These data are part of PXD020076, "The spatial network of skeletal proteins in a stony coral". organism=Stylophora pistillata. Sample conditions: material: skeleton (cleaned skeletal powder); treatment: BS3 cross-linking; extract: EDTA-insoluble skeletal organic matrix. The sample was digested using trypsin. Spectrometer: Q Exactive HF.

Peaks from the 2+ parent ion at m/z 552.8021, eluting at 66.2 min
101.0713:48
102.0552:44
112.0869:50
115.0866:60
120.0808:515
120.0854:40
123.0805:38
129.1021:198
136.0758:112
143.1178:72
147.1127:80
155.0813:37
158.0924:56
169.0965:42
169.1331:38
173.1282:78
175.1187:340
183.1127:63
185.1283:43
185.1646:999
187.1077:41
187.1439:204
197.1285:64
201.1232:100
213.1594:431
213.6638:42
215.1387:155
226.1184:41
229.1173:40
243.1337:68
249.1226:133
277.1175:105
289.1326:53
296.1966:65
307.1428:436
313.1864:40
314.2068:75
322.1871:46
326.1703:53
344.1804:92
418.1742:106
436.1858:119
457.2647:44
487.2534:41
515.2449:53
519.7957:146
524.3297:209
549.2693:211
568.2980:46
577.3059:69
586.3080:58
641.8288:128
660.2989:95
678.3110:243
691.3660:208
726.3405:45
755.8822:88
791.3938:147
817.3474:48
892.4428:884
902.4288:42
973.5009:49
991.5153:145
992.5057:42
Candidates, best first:
- IVTLELEC(+57.02)K [0.99]
PTMs: carbamidomethylation on C8; Precursor mass error: +0.0 ppm; Intensity explained: 63%; Backbone bonds with an ion: 8 of 8; Protein: Uncharacterized protein (AWC38_SpisGene18357, A0A2B4RG31); Location: 180-188; Neutral mass: 1103.590 Da
Ion assignments:
E immonium: 102.0552
y1-H2O: 129.1021
y1: 147.1127
internal VT-CO: 173.1282
internal VT-H2O: 183.1127
a2: 185.1646
internal TL-CO: 187.1439
internal TL-H2O: 197.1285
internal VT: 201.1232
b2: 213.1594
internal TL: 215.1387
internal LE: 243.1337
y2-H2O: 289.1326
b3-H2O: 296.1966
y2: 307.1428
b3: 314.2068
internal TLE-H2O: 326.1703
internal TLE: 344.1804
y3-H2O: 418.1742
y3: 436.1858
internal TLEL: 457.2647
y8-H2O++: 487.2534
y4: 549.2693
y5-H2O: 660.2989
y5: 678.3110
y6: 791.3938
y7: 892.4428
y8-H2O: 973.5009
y8: 991.5153